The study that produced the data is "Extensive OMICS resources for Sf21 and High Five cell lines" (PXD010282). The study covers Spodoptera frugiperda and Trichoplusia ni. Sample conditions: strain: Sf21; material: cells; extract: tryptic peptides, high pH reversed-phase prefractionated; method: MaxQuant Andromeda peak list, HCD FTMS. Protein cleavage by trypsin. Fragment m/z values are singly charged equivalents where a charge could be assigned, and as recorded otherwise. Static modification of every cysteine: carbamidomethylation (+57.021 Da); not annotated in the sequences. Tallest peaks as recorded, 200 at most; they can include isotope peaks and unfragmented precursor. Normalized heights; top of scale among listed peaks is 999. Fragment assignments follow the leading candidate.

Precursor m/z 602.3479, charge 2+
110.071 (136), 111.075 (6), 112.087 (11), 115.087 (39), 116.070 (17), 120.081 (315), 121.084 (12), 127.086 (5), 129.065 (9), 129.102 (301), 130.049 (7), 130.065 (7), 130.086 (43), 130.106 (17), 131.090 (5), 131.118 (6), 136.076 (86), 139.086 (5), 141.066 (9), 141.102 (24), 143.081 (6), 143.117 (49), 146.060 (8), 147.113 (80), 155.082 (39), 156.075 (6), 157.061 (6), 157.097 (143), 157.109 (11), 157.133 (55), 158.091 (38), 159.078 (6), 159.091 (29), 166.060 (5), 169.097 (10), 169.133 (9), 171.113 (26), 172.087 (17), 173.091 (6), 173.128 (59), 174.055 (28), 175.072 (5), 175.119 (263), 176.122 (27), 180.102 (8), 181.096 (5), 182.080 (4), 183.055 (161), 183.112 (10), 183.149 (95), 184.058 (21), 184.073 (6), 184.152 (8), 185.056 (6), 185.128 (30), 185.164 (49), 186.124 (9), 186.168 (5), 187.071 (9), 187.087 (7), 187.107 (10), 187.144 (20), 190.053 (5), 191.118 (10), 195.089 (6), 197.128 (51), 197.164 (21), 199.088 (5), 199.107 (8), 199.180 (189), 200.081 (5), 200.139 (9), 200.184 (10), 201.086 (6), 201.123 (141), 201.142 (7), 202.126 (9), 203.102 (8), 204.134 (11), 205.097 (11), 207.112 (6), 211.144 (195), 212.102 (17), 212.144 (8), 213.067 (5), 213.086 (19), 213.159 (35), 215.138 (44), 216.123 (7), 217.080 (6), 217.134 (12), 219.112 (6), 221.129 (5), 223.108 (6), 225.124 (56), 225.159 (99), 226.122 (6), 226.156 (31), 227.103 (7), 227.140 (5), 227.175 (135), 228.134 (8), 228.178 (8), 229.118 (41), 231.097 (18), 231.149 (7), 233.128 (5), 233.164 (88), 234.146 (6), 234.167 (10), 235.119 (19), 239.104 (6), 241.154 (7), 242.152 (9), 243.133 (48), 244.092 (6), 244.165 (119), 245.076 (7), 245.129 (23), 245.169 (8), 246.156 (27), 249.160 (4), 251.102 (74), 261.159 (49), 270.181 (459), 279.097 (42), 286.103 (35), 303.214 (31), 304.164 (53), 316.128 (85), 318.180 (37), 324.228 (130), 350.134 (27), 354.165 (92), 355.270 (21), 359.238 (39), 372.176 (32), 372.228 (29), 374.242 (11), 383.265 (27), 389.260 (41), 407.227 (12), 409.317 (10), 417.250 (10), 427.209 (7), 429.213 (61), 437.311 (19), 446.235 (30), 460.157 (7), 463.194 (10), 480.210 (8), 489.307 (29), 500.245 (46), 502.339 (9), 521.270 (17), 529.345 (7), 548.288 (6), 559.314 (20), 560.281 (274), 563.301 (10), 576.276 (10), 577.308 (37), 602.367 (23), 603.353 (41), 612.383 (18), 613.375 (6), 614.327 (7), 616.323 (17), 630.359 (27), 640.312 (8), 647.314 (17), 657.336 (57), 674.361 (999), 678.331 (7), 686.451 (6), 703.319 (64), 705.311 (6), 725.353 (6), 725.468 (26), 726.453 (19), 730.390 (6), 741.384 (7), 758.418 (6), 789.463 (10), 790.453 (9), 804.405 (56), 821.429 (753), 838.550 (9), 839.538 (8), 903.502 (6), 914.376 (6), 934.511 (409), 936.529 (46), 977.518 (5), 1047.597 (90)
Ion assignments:
  674.36 y5
  821.43 y6
  270.18 b3
  934.51 y7
  120.08 immonium F
  129.10 a2
  560.28 y4-NH3
  175.12 y1
  199.18 internal IL-CO
  157.10 b2
  227.18 internal IL
  1047.60 y8
  233.16 internal LF-CO
  316.13 internal PW(diox)
  429.21 internal PW(diox)L
  657.34 y5-NH3
  804.41 y6-NH3
  157.13 internal LA-CO
  185.16 internal VI-CO
  261.16 internal LF
  359.24 y3
  158.09 y1-NH3
  577.31 y4
  213.16 internal VI
  185.13 internal LA
  159.09 immonium W
  176.12 y1 isotope
  246.16 y2
  383.27 b4
  245.13 internal FP
  355.27 a4
  217.13 internal FP-CO
  121.08 immonium F isotope
  157.11 y1-H2O
  112.09 immonium R-NH3
  374.24 internal ILF
  463.19 internal FPW(diox)
  234.17 internal LF-CO isotope
  200.18 internal IL-CO isotope
  228.18 internal IL isotope
  186.17 internal VI-CO isotope
  139.09 b2-H2O
ID: GVILFPW(diox)LAR
Reliability: probable, 90%
Chemical formula: C59H90N14O13; Calculated monoisotopic mass: 1202.6812 Da; Precursor error: +0.1 ppm; Explained intensity: 59%; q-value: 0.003; Residues the ladder does not order: G1-V2